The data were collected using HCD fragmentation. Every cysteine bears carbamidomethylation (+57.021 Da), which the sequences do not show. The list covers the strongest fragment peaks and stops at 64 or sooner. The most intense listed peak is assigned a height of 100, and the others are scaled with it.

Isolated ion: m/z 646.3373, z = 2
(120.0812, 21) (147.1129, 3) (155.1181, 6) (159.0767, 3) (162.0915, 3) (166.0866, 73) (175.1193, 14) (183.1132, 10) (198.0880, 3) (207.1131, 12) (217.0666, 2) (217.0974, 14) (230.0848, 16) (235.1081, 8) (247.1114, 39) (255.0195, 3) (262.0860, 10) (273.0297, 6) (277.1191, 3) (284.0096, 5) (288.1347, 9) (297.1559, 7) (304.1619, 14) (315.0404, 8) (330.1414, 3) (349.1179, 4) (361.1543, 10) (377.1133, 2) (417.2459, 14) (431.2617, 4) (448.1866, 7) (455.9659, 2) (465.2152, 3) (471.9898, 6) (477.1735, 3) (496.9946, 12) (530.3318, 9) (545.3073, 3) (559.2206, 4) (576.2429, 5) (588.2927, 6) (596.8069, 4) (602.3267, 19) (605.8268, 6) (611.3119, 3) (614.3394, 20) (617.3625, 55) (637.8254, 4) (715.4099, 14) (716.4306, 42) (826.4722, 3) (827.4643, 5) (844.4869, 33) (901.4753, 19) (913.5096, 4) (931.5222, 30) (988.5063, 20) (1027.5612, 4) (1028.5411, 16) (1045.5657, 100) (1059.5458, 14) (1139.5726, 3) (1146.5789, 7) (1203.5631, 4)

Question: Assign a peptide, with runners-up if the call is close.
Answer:
#1 VM[Oxidation]NSQVSLIER (almost certain, 99%)

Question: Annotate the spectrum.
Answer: 1045.5657 -> y9, 617.3625 -> y5, 716.4306 -> y6, 247.1114 -> b2, 844.4869 -> y7, 931.5222 -> y8, 614.3394 -> precursor-CH4SO²⁺, 988.5063 -> b9, 1028.5411 -> y9-NH3, 417.2459 -> y3, 304.1619 -> y2, 175.1193 -> y1, 262.0860 -> internal M[Oxidation]N, 361.1543 -> b3, 183.1132 -> b2-CH4SO, 530.3318 -> y4, 297.1559 -> b3-CH4SO, 448.1866 -> b4, 588.2927 -> y10-NH3²⁺, 576.2429 -> b5, 827.4643 -> y7-NH3, 596.8069 -> y10²⁺, 913.5096 -> y8-H2O, 349.1179 -> internal M[Oxidation]NS, 559.2206 -> b5-NH3, 1027.5612 -> y9-H2O, 637.8254 -> precursor-NH3²⁺, 330.1414 -> internal NSQ, 611.3119 -> b6-CH4SO, 826.4722 -> y7-H2O, 477.1735 -> internal M[Oxidation]NSQ

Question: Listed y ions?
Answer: y1, y2, y3, y4, y5, y6, y7, y8, y9 and y10.

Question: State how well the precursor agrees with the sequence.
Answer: From the calculated m/z, 646.3374, an error of -0.1 ppm follows.

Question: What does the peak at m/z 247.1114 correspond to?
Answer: Assignment for m/z 247.1114: b2, i.e. the first 2 residues (VM), charge 1+.